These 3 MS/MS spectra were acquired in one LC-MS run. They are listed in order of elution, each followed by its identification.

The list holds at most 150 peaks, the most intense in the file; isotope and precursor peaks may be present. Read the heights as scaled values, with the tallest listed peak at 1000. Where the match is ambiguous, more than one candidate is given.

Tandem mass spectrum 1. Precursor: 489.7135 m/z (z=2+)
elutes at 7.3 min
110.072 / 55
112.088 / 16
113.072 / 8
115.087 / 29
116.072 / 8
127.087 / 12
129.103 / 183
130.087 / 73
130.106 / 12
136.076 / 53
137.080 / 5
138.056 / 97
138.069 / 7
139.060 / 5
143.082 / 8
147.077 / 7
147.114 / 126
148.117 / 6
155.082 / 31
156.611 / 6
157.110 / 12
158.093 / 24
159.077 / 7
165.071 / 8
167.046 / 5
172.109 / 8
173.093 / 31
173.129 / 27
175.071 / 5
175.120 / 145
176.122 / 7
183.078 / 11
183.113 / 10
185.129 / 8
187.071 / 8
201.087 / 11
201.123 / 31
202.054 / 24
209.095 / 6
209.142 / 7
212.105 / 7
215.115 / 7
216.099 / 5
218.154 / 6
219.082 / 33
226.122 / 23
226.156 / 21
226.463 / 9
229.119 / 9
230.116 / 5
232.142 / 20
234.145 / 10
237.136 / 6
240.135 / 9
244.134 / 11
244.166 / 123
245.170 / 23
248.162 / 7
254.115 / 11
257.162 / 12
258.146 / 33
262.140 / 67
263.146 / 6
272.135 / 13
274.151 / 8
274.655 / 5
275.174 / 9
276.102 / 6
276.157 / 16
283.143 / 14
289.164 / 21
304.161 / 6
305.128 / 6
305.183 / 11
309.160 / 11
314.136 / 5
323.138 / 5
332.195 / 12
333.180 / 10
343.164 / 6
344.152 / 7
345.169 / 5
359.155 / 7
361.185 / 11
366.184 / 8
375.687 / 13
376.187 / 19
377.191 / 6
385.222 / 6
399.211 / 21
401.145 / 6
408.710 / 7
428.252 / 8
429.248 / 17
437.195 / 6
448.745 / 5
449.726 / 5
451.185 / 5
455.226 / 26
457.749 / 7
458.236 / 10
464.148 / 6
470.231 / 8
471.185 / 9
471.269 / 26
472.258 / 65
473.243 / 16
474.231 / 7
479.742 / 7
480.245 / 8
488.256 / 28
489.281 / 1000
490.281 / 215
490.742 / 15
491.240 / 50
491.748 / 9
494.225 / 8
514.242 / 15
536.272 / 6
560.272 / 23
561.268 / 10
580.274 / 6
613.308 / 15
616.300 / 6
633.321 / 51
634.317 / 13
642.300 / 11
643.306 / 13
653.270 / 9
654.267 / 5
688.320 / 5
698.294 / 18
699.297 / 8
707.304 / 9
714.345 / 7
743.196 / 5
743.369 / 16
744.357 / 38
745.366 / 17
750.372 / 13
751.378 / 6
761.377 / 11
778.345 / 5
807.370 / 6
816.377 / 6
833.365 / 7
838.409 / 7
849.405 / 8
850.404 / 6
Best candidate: EAAM[Oxidation]SNDPK
Confidence in the match: confident
Residues the ladder does not order: E1-A2, N6-D7
Interpreted peaks: {"129.10": "y1-H2O", "147.11": "y1", "244.17": "y2", "130.09": "y1-NH3", "173.09": "a2", "455.23": "y4-H2O", "245.17": "y2 iso1", "560.27": "y5", "226.16": "y2-H2O", "473.24": "y4", "643.31": "y6-CH4SO", "130.11": "y1-H2O iso1", "201.09": "b2", "254.12": "b3-H2O", "183.08": "b2-H2O", "244.13": "a3", "707.30": "y6", "714.35": "y7-CH4SO", "464.15": "internal M[Oxidation]SND", "401.15": "b4-H2O", "148.12": "y1 iso1", "778.35": "y7"}

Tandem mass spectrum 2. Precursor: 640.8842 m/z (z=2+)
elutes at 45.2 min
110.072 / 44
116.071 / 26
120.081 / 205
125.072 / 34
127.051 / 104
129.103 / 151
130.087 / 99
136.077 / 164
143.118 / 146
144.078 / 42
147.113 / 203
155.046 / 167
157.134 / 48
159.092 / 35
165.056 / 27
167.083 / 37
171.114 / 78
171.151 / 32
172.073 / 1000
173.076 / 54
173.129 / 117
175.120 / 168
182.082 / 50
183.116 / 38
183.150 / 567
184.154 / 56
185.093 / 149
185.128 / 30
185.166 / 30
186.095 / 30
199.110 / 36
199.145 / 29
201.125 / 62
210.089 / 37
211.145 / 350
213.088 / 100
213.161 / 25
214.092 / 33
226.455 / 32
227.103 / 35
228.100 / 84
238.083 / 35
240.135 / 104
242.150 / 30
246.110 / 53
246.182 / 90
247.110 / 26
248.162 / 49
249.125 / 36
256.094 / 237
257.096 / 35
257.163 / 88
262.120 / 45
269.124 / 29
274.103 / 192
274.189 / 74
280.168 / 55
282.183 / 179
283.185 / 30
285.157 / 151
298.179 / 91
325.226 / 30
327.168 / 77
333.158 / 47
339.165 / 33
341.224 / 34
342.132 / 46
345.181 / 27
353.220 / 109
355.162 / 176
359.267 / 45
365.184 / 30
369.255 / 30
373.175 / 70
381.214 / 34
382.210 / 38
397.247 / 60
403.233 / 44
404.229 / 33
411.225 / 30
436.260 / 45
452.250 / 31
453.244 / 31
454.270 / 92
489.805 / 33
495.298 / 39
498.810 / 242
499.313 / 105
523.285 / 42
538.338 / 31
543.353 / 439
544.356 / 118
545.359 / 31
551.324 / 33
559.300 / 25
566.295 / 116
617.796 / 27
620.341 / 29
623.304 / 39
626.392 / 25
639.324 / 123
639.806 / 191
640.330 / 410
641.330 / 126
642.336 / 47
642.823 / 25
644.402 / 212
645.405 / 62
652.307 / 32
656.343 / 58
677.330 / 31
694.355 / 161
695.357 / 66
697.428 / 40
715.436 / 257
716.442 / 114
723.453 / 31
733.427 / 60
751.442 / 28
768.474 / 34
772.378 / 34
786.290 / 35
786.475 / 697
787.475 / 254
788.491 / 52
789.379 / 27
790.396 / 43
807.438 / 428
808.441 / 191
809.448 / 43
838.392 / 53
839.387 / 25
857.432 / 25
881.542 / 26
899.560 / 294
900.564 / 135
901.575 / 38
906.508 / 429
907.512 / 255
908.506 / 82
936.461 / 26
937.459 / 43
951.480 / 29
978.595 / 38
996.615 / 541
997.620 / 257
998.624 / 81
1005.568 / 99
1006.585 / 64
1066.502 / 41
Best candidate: GNLPLAATPSIVK
Confidence in the match: confident
Residues the ladder does not order: G1-N2, P9-S10
Interpreted peaks: {"172.07": "b2", "786.48": "y8", "183.15": "internal LP-CO", "996.62": "y10", "543.35": "y5", "211.15": "internal LP", "899.56": "y9", "715.44": "y7", "997.62": "y10 iso1", "787.48": "y8 iso1", "498.81": "y10++", "644.40": "y6", "147.11": "y1", "282.18": "internal PLA", "155.05": "b2-NH3", "129.10": "y1-H2O", "285.16": "b3", "185.09": "internal PS", "900.56": "y9 iso1", "544.36": "y5 iso1", "173.13": "internal SI-CO", "716.44": "y7 iso1", "353.22": "internal PLAA", "499.31": "y10++ iso1", "130.09": "y1-NH3", "454.27": "internal PLAAT", "298.18": "internal PSI", "246.18": "y2", "257.16": "a3", "998.62": "y10 iso2", "171.11": "internal TP-CO", "201.13": "internal SI", "645.41": "y6 iso1", "397.25": "internal PSIV", "184.15": "internal LP-CO iso1", "280.17": "internal PSI-H2O", "173.08": "b2 iso1", "157.13": "internal LA-CO", "359.27": "y3", "144.08": "a2", "697.43": "y7-H2O", "495.30": "b5", "382.21": "b4", "183.12": "internal SI-H2O", "978.60": "y10-H2O", "901.58": "y9 iso2", "167.08": "internal PS-H2O", "199.11": "internal TP", "489.81": "y10-H2O++", "551.32": "internal PLAATP", "545.36": "y5 iso2", "365.18": "b4-NH3", "283.19": "internal PLA iso1", "185.17": "internal IV-CO", "185.13": "internal LA", "186.10": "internal PS iso1", "620.34": "b7-NH3", "881.54": "y9-H2O", "213.16": "internal IV", "626.39": "y6-H2O"}
Apparently also in the isolation window: DGTVVLQYEVR (2+, m/z 639.84): y1 175.12, b3 274.10, y2 274.19, b4 373.18, y3 403.23, y4 566.30, y5 694.36, y6 807.44, y7 906.51

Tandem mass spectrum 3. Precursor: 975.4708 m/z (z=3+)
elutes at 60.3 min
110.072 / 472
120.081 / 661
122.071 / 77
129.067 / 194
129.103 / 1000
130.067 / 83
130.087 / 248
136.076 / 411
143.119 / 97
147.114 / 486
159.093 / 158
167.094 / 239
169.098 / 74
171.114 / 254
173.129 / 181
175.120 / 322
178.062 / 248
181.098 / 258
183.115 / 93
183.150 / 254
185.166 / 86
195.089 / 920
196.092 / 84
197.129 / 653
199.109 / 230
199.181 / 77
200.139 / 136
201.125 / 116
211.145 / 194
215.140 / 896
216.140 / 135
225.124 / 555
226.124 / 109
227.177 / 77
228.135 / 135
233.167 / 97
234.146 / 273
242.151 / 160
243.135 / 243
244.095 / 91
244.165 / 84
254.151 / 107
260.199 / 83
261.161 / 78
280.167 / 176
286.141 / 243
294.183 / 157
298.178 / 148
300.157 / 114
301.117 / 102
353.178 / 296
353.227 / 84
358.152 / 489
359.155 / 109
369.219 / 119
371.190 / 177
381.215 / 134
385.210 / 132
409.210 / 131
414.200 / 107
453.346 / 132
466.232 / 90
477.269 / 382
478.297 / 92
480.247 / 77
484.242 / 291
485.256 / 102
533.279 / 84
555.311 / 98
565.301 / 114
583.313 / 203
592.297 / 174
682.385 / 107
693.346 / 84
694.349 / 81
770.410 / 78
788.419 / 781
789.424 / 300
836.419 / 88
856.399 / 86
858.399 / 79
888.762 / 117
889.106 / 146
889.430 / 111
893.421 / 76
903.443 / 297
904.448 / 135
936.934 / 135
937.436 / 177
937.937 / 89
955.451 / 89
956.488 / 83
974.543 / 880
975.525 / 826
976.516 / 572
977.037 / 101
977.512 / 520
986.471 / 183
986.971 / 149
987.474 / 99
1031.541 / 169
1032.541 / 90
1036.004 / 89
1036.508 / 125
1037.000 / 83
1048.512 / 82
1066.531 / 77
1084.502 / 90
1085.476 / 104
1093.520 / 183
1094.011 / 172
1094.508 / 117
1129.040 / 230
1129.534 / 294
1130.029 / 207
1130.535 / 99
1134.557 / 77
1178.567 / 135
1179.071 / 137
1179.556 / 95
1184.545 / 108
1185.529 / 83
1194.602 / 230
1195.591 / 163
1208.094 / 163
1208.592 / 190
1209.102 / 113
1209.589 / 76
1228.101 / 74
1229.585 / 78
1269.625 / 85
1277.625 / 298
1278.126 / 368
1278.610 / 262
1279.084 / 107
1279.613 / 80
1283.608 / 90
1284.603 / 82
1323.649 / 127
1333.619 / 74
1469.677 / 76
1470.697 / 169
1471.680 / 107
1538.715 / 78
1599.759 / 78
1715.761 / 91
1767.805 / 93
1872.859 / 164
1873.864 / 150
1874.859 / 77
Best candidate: EIQPTVADVVSADEFEYKDPVDGSVSK
Confidence in the match: confident
Residues the ladder does not order: E1-I2, P4-T5, A12-D13, E14-F15, P20-V21, G23-V25
Interpreted peaks: {"129.10": "y1-H2O", "215.14": "a2", "788.42": "y8", "120.08": "imm(F)", "225.12": "b2-H2O", "147.11": "y1", "136.08": "imm(Y)", "477.27": "y5", "1278.13": "y24++ iso1", "789.42": "y8 iso1", "1277.63": "y24++", "903.44": "y9", "1129.53": "y21++ iso1", "484.24": "internal PTVAD", "234.15": "y2", "130.09": "y1-NH3", "286.14": "internal VAD", "243.14": "b2", "1129.04": "y21++", "1194.60": "y11", "1130.03": "y21++ iso2", "583.31": "internal PTVADV", "986.47": "y18++", "1093.52": "y20++", "371.19": "b3", "937.44": "y17++ iso1", "280.17": "internal PTV-H2O", "592.30": "y6", "1031.54": "y10", "1872.86": "y17", "1873.86": "y17 iso1", "986.97": "y18++ iso1", "298.18": "internal PTV", "1179.07": "y22++ iso1", "936.93": "y17++", "1178.57": "y22++", "904.45": "y9 iso1", "385.21": "internal VADV", "1323.65": "y12", "1036.51": "y19++ iso1", "359.16": "internal VDGS", "1130.54": "y21++ iso3", "987.47": "y18++ iso2", "1767.81": "y16-H2O", "1032.54": "y10 iso1", "1084.50": "y20-H2O++", "937.94": "y17++ iso2", "1036.00": "y19++", "836.42": "b8-H2O", "770.41": "y8-H2O", "1599.76": "y14", "1874.86": "y17 iso2", "893.42": "y16++"}

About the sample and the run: The enzyme used for digestion was trypsin. The method of fragmentation was HCD.